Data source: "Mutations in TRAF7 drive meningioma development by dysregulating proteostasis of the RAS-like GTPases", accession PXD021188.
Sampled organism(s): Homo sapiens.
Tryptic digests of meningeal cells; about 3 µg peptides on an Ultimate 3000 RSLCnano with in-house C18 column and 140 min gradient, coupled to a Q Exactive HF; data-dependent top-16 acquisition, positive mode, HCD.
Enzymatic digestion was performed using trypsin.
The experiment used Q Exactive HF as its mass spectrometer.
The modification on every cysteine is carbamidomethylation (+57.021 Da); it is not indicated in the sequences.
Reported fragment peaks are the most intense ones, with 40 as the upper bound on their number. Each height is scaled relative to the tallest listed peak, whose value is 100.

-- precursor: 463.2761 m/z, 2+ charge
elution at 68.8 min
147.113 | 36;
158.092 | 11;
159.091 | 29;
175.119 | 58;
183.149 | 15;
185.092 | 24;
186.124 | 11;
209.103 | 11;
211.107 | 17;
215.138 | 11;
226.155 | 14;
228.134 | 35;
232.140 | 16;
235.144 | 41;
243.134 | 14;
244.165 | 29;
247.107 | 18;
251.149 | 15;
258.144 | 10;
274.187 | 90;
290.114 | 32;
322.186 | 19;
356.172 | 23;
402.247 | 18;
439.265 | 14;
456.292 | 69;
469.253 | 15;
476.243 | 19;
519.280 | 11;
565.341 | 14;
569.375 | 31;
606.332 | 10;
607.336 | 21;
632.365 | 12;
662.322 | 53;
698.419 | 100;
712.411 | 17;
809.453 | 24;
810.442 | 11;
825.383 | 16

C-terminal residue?
Arginine (R).

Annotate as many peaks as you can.
y1+ +R (175.119) | y4+ +PLA (456.292) | y5+ +L (569.375) | y6+ +E (698.419) | b2+ +VQ (228.134) | y1-NH3+ (158.092) | y4-NH3+ (439.265) | y7-NH3+ (809.453) | b2-NH3+ (211.107)

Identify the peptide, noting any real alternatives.
VQELPLAR (99%)

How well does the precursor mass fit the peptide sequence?
The computed m/z is 463.2769; the error is therefore -1.7 ppm.

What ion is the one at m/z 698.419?
The ion at m/z 698.419 is y6+, corresponding to the last 6 residues (ELPLAR), charge 1+.

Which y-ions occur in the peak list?
y1, y4, y5 and y6.